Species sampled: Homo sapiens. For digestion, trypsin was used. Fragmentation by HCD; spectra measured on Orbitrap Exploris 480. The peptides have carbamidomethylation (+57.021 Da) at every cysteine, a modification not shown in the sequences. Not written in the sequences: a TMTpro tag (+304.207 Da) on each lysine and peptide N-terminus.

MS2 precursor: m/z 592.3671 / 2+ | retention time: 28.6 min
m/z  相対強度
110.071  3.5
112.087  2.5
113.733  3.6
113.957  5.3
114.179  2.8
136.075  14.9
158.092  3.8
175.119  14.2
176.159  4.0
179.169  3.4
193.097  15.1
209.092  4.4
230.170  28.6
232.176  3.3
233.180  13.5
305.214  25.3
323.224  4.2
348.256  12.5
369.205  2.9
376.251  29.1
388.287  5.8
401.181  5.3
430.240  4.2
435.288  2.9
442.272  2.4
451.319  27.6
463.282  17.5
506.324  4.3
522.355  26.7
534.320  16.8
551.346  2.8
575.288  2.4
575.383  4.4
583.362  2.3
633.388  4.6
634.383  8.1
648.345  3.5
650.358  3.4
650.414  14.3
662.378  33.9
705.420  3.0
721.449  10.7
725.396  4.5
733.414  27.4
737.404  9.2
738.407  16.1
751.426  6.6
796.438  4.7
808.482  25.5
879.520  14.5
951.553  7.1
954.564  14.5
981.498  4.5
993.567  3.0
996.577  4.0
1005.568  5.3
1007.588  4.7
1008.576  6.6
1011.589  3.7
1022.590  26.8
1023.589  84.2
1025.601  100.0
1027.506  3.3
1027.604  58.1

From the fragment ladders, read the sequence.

Since the precursor at m/z 592.3671 has charge 2+, its neutral mass is 1182.720 Da.

y series, read from the C-terminus, beginning at water plus a proton (19.018):
y1 451.319: +432.301 = K(+304.21)
y2 522.355: +71.036 = A
y? 650.414: +128.059 = a gap, perhaps Q, or A + G
y? 721.449: +71.035 = A
y? 808.482: +87.033 = S
Gap from the last y ion to MH+: 375.24 = A with the terminal +304.21

The b-ion series, read from the N-terminus, with a start of 1.007 (one proton):
b1 376.251: +375.244 = A with the terminal +304.21
b2 463.282: +87.031 = S
b3 534.320: +71.038 = A
b? 662.378: +128.058 = a gap, perhaps Q, or A + G
b? 733.414: +71.036 = A
The gap from the last b ion to the whole peptide (MH+, less water) is 432.30, which corresponds to K(+304.21)

These steps get as far as ASA[128.058 Da]AK, leaving the gaps open.

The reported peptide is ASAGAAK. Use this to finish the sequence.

Gap 128.058 -> GA (128.059)
Its calculated mass is 1182.722 Da, and the precursor gives 1182.720.

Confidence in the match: 0.95
Annotated peaks:
451.319 y1
522.355 y2
650.414 y4
721.449 y5
808.482 y6
376.251 b1
463.282 b2
534.320 b3
662.378 b5
733.414 b6
575.383 y3-H2O
633.388 y4-NH3
348.256 a1
435.288 a2
506.324 a3
634.383 a5
705.420 a6
583.362 precursor-H2O^2
305.214 cleaved tag